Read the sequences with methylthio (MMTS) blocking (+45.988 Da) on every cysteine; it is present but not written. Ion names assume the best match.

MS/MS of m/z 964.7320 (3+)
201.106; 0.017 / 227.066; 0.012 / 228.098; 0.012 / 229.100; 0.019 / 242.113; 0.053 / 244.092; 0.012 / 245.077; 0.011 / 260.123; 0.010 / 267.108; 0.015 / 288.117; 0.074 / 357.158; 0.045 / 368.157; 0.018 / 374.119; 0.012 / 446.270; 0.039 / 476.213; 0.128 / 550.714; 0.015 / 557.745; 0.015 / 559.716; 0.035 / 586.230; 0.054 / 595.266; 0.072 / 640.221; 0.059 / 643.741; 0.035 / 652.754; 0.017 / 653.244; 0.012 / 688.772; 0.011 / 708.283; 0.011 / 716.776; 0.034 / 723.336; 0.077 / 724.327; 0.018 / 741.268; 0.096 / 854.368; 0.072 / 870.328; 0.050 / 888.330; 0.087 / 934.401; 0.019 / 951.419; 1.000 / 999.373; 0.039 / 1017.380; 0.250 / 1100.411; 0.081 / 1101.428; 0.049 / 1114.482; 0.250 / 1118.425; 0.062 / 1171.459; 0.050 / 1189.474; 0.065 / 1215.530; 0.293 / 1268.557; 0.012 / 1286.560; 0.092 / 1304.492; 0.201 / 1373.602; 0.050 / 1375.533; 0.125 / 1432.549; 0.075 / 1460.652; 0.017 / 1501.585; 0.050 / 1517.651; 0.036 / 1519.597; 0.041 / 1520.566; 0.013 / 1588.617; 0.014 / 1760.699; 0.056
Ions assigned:
y8	951.419
y10	1215.530
b8	1017.380
y9	1114.482
b11	1304.492
y8²⁺	476.213
b12	1375.533
b6	741.268
y11	1286.560
b7	888.330
b9-H2O	1100.411
b13	1432.549
int. TAD	288.117
y7	854.368
y5	595.266
b10	1189.474
b9	1118.425
b5	640.221
b17-H2O	1760.699
b10-H2O²⁺	586.230
int. SAT-H2O	242.113
b7-H2O	870.328
b10-H2O	1171.459
y12	1373.602
int. PMQ	357.158
b8-H2O	999.373
y4	446.270
y14	1517.651
b11-H2O²⁺	643.741
b9²⁺	559.716
b13²⁺	716.776
int. PM	229.100
y8-NH3	934.401
int. EHT	368.157
b11²⁺	652.754
int. PM-CO	201.106
y9²⁺	557.745
int. EH	267.108
b9-H2O²⁺	550.714
int. DAG	244.092
y11-H2O	1268.557
b2-H2O	227.066
b3	374.119
b2	245.077
int. SAT	260.123
Candidates: {"[+42.0106]-SDEEHTFETADAGSSATYPMQCSALR": "99%"}
Precursor mass error: +2.0 ppm | Bond coverage: 19 of 25 | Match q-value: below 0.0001 | From protein: Eukaryotic translation initiation factor 5A-1 (HYP2, P23301) | Residues: 2-27 | Protein's organism: Saccharomyces cerevisiae | Order not shown by the fragments: S1-D2, E4-H5, M20-Q21, S23-R26

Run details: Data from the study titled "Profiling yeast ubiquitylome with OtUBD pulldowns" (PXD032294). The biological source of the sample is Saccharomyces cerevisiae. The sample: material: whole cell lysate, affinity pulldown eluate; medium: YPD; time: mid-exponential phase. Digestion: trypsin. Tandem mass spectra were obtained on Q Exactive.